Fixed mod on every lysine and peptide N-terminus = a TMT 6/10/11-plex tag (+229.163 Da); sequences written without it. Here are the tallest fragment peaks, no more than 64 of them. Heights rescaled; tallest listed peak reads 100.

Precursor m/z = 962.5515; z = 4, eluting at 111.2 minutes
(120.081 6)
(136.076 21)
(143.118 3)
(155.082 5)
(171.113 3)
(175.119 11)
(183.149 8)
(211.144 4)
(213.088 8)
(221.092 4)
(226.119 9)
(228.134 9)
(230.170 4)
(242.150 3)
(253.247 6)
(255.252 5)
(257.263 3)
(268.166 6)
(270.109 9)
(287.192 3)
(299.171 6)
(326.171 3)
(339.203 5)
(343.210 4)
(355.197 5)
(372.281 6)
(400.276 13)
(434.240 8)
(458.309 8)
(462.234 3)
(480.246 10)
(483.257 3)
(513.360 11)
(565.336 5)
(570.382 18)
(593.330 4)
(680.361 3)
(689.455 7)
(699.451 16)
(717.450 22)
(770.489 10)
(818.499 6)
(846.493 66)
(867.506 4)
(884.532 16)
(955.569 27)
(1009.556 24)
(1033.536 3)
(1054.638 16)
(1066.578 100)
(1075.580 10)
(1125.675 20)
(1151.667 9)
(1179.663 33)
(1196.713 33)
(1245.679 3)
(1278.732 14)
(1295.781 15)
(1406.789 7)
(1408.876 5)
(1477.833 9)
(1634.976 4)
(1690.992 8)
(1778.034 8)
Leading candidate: GILGFEYGIVQAPLGPDISGPQLVAAVANAGALGLLR
Assignment confidence: 0.99
Modifications: only the fixed ones
Formula: C174[13C]4H289N44[15N]O49
Matched intensity: 92%
Bond coverage: 25 of 36
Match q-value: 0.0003
Protein: Nitronate monooxygenase domain-containing protein (KIW84_053655, A0A9D4WTB2)
Residues: 5-41
Species: Pisum sativum
Assignments: 120.081 (imm(F)), 136.076 (imm(Y)), 143.118 (LG-CO internal), 155.082 (GP internal), 171.113 (LG internal), 175.119 (y1), 183.149 (PL-CO internal), 211.144 (PL internal), 213.088 (PD internal), 221.092 (YG internal), 226.119 (PQ internal), 228.134 (VQ internal), 230.170 (tag ion), 242.150 (QL internal), 268.166 (PLG internal), 270.109 (GPD internal), 287.192 (b1), 299.171 (VQA internal), 326.171 (PDI internal), 339.203 (PQL internal), 355.197 (ISGP internal), 372.281 (a2), 400.276 (b2), 458.309 (y4), 480.246 (PLGPD internal), 513.360 (b3), 570.382 (b4), 593.330 (PLGPDI internal), 689.455 (a5), 699.451 (y7), 717.450 (b5), 770.489 (y8), 818.499 (a6), 846.493 (b6), 867.506 (y9-NH3), 884.532 (y9), 955.569 (y10), 1009.556 (b7), 1054.638 (y11), 1066.578 (b8), 1125.675 (y12), 1151.667 (a9), 1179.663 (b9), 1196.713 (y13), 1278.732 (b10), 1295.781 (y14), 1406.789 (b11), 1408.876 (y15), 1477.833 (b12), 1690.992 (y18), 1778.034 (y19)

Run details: The sample analysed here came from Lathyrus oleraceus subsp. oleraceus. Sample details: material: seed protein isolate. Digestion protease: trypsin. MS/MS acquired on Q Exactive.